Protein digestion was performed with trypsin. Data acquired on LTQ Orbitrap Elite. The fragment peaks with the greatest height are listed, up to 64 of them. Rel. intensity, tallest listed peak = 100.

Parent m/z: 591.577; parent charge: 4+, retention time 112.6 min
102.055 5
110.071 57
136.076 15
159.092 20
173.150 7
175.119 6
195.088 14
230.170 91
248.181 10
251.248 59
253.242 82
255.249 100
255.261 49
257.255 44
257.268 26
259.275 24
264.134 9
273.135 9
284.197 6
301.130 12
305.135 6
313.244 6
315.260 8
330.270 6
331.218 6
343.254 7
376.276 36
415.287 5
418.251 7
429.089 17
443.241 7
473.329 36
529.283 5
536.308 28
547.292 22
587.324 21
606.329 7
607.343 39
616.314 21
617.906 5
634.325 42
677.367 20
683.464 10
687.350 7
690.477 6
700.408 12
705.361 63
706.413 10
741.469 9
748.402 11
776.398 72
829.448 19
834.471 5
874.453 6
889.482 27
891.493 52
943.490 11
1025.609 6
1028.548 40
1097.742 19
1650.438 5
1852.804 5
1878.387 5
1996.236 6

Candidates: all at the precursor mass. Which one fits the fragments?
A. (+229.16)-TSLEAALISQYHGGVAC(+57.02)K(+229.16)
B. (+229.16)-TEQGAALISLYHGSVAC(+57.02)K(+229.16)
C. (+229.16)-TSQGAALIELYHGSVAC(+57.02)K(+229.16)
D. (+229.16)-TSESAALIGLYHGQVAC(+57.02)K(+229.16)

D

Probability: 99%
Annotated peaks: 102.06 (imm E), 110.07 (imm H), 136.08 (imm Y), 195.09 (int(HG)), 230.17 (whole tag), 273.14 (int(YH-28)), 284.20 (int(LIG)), 301.13 (int(YH)), 331.22 (b1), 376.28 (y1), 418.25 (b2), 529.28 (b3-18), 536.31 (y2), 547.29 (b3), 587.32 (parent-17^4), 606.33 (a4), 607.34 (y3), 616.31 (b4-18), 634.33 (b4), 677.37 (a5), 687.35 (b5-18), 705.36 (b5), 706.41 (y4), 748.40 (a6), 776.40 (b6), 829.45 (b14^2), 834.47 (y5), 889.48 (b7), 891.49 (y6), 1028.55 (y7)